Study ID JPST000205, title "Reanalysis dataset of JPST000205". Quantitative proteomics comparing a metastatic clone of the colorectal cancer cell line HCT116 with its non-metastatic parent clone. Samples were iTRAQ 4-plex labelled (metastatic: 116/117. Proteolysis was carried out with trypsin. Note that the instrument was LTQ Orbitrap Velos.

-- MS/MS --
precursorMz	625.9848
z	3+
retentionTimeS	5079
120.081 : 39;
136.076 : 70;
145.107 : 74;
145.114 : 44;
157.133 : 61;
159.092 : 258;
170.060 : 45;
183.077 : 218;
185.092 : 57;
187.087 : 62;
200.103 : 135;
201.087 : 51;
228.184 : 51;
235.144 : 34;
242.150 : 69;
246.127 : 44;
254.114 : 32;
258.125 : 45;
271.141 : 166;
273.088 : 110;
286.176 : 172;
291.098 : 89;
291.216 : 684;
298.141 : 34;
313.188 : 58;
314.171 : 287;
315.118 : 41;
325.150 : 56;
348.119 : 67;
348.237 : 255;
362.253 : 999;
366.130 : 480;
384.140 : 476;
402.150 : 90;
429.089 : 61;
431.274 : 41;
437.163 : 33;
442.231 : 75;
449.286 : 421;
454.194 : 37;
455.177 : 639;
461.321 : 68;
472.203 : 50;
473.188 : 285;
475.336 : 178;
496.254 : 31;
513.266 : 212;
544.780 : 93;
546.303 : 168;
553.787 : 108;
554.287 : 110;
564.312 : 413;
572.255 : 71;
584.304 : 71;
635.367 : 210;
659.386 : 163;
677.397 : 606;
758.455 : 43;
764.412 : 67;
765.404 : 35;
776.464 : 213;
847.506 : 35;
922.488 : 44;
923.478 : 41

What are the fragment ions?
mz,ion
159.092,immonium W
183.077,b2-H2O
201.087,b2
271.141,QAA internal
286.176,a3
291.216,y1
313.188,AIQ internal
314.171,b3
362.253,y2
442.231,b4
472.203,PSGTE internal
475.336,y3
496.254,y8-H2O^2
513.266,b5
544.780,y9-H2O^2
553.787,y9^2
554.287,y9^2 13C
584.304,b6
635.367,y4
764.412,y5
922.488,y7

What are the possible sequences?
[Acetyl]-SAIQAAWPSGTEC[Carbamidomethyl]IAK[iTRAQ4plex]
Probability: 99%
Other possibilities: none found

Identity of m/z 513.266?
The ion b5 accounts for m/z 513.266: the first 5 residues (SAIQA), charge 1+.